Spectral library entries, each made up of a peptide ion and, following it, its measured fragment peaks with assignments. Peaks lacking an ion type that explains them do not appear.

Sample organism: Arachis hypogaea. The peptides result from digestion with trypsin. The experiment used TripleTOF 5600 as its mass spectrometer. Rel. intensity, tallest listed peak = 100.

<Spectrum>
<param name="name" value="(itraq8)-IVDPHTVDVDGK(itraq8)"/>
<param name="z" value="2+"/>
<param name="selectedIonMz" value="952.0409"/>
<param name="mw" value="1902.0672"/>
<x>390.305 418.299 451.319 508.342 517.368 623.373 632.396 722.433 837.475 866.521 936.544 1037.587 1174.616 1181.668 1253.678 1271.688 1386.705 1395.748 1485.784</x>
<i>14.42 14.60 20.25 12.64 43.47 14.82 91.46 23.42 21.58 11.16 12.55 17.19 9.98 19.36 12.94 100.00 18.40 30.53 28.77</i>
<assignment>"a1" "b1" "y1" "y2" "b2" "y3" "b3" "y4" "y5" "b5" "y6" "y7" "y8" "b8" "y9-H2O" "y9" "y10" "b10" "y11"</assignment>
</Spectrum>
Conf.: very high

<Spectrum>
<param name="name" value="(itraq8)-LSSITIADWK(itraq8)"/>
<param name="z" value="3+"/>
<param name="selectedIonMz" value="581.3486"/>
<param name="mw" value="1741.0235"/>
<x>159.093 390.296 418.299 451.317 487.314 505.321 574.346 592.354 620.363 637.397 687.442 705.446 788.490 806.495 901.579</x>
<i>35.35 10.88 62.99 100.00 20.15 11.70 14.29 41.58 8.82 34.55 18.05 15.93 35.30 35.23 9.29</i>
<assignment>"Imm-W" "a1" "b1" "y1" "b2-H2O" "b2" "b3-H2O" "b3" "y2-NH3" "y2" "b4-H2O" "b4" "b5-H2O" "b5" "b6-H2O"</assignment>
</Spectrum>
Conf.: very high

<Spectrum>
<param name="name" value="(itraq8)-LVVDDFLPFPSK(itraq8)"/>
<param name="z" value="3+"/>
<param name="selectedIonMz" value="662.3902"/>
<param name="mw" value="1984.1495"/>
<x>157.098 185.093 215.104 217.135 231.062 245.130 305.212 390.302 418.296 451.319 489.371 517.366 520.338 538.351 588.439 616.435 635.402 731.464 782.472 846.489 879.527 965.562 993.560 1078.647 1106.645</x>
<i>3.91 2.13 2.15 37.28 1.62 10.35 11.61 6.91 68.37 22.55 6.95 55.83 1.18 29.90 2.17 16.34 100.00 14.73 7.50 91.07 27.80 11.06 47.79 2.64 16.41</i>
<assignment>"internal PS-CO" "internal PS" "internal VD" "internal PF-CO" "internal DD" "internal PF" "cleaved tag" "a1" "b1" "y1" "a2" "b2" "y2-H2O" "y2" "a3" "b3" "y3" "b4" "y4" "b5" "y5" "a6" "b6" "a7" "b7"</assignment>
</Spectrum>
Conf.: very high

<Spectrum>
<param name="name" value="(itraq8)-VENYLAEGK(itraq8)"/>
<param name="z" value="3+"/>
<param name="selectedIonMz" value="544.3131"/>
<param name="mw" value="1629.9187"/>
<x>102.055 136.076 305.214 376.282 404.280 451.317 508.332 533.318 619.371 647.366 708.423 782.435 810.414</x>
<i>10.40 100.00 12.13 6.87 39.31 32.98 23.65 17.38 11.62 55.66 19.69 10.94 24.44</i>
<assignment>"Imm-E" "Imm-Y" "cleaved tag" "a1" "b1" "y1" "y2" "b2" "a3" "b3" "y4" "a4" "b4"</assignment>
</Spectrum>
Conf.: very high

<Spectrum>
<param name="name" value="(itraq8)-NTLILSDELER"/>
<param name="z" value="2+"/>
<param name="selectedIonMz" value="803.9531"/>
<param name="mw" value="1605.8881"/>
<x>175.120 417.246 419.254 492.313 502.292 520.307 528.286 546.280 633.385 746.469 794.948 795.443 859.572 861.422 974.515 1061.629 1087.588 1303.757 1606.899</x>
<i>6.77 3.75 7.34 2.28 2.40 2.88 1.68 5.77 4.96 4.20 2.14 3.12 1.66 5.18 5.08 2.15 3.00 3.25 100.00</i>
<assignment>"y1" "y3" "b1" "a2" "b2-H2O" "b2" "y4-H2O" "y4" "b3" "b4" "parent-H2O++" "parent-NH3++" "b5" "y7" "y8" "b7" "y9" "b9" "parent"</assignment>
</Spectrum>
Conf.: very high